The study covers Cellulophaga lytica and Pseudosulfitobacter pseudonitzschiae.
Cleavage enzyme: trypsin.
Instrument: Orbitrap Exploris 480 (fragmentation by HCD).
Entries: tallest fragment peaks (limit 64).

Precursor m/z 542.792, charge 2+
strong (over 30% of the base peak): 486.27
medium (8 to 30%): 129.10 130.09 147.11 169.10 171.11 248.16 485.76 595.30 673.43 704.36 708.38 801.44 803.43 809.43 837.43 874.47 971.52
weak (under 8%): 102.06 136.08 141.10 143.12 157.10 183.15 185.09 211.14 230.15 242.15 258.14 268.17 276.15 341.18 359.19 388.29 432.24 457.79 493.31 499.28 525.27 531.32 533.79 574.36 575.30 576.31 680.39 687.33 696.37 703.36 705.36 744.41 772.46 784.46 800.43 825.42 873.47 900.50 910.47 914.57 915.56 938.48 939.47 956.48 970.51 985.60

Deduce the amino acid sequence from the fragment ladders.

The precursor m/z of 542.792 at charge 2+ translates to a neutral mass of 1083.569 Da.

Here is the b series, read from the N-terminus and starting from a proton (1.007):
b? 432.24: +431.23 = a stretch of undetermined residues
b? 595.30: +163.06 = Y
b? 708.38: +113.08 = L/I
b? 837.43: +129.05 = E
b? 938.48: +101.05 = T
Spacing between the final b ion and MH+ minus water: 128.09 = K

The steps fix <gap 431.23>YLETK, where a mass stands for residues that they leave open. Read L as L or I.

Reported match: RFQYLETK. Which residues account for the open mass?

RFQ weighs 431.228, for the gap of 431.23.
Its calculated mass is 1083.571 Da, and the precursor gives 1083.569.

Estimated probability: 99%
Fragment ions:
  147.11 y1
  248.16 y2
  432.24 b3
  595.30 b4
  708.38 b5
  837.43 b6
  938.48 b7
  129.10 y1-H2O
  130.09 y1-NH3
  230.15 y2-H2O
  359.19 y3-H2O
  910.47 y7-H2O
  680.39 a5
  809.43 a6
  533.79 precursor-H2O 2+
  102.06 imm. E
  136.08 imm. Y
Likely interfering peptide: VALQVADKIK (2+), giving b2 171.11, y3 388.29, y5 574.36, y6 673.43, y8 914.57